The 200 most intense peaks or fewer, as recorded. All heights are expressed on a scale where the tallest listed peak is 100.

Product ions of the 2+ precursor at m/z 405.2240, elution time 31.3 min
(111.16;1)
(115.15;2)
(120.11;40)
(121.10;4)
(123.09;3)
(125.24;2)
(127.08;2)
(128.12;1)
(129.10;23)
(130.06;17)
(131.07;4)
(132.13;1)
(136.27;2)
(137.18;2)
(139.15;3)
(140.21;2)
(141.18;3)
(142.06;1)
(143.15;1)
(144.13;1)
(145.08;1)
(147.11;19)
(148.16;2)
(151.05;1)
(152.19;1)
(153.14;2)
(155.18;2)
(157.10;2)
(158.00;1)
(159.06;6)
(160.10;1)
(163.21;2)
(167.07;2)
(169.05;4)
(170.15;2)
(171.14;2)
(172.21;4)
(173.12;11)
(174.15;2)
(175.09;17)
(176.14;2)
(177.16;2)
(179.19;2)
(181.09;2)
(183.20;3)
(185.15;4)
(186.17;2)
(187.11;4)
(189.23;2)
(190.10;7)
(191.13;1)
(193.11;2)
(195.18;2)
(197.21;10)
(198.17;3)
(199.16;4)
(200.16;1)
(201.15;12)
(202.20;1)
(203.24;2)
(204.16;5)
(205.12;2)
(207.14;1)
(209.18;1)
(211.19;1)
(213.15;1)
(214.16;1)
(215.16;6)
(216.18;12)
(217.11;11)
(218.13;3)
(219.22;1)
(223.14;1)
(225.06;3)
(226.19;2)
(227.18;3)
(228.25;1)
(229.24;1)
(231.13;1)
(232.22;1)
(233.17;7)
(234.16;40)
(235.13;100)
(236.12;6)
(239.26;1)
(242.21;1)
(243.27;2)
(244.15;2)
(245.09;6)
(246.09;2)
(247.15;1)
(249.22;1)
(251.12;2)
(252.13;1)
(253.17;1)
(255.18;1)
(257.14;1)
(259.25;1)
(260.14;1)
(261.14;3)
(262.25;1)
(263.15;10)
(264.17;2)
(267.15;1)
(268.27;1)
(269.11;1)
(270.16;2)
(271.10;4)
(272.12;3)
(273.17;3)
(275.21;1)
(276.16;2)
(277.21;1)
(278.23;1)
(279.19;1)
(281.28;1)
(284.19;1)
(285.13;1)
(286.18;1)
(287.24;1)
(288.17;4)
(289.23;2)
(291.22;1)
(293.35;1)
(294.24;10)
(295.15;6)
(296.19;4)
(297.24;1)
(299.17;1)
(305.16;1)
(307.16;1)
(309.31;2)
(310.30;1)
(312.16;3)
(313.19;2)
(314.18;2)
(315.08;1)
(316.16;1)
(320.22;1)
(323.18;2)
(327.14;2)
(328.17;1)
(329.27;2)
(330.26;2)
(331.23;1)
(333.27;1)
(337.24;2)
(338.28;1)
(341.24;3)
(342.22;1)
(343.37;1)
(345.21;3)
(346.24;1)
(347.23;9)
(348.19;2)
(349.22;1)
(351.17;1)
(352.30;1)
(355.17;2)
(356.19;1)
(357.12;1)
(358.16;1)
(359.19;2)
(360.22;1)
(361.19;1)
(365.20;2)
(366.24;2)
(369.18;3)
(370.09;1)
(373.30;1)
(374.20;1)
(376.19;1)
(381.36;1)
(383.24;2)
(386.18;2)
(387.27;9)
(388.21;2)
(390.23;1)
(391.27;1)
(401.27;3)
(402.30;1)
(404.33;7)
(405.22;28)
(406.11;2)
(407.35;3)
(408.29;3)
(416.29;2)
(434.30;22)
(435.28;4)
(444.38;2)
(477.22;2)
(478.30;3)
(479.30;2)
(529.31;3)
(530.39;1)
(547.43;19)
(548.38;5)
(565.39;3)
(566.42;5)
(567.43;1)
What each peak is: 147.11 y1, 234.16 y2, 347.23 y3, 434.30 y4, 547.43 y5, 263.15 b2, 129.10 y1-H2O, 216.18 y2-H2O, 529.31 y5-H2O, 245.09 b2-H2O, 235.13 a2, 120.11 Imm-F
Proposed peptide: DFLSISK 0.99
Elemental formula: C37H60N8O12; Calculated mass: 808.4331 Da; Mass error: +0.5 ppm; Cleavages seen: 5 of 6; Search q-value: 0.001; Protein: 3-phosphoshikimate 1-carboxyvinyltransferase (aroA, P57396); Precursor neutral mass: 808.433 Da

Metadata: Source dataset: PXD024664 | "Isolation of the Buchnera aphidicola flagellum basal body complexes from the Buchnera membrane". Taxonomy: Buchnera aphidicola str. APS (Acyrthosiphon pisum). Buchnera cells isolated from pea aphids, lysed (lysozyme, EDTA, Triton, DNase), pH 10, 5000g spins, 30,000g pellet in TET buffer; SDS-PAGE bands excised; C18 nanoLC-MS/MS on Orbitrap Fusion, HCD; SEQUEST/Proteome Discoverer. Conditions of this sample: strain: APS (symbiont of Acyrthosiphon pisum); material: Buchnera cells isolated from pea aphids; host: Acyrthosiphon pisum line LSR1, 4th instar. Proteins were proteolysed with trypsin. The data come from Orbitrap Fusion. MS2 resolution: low (0.5 m/z tolerance).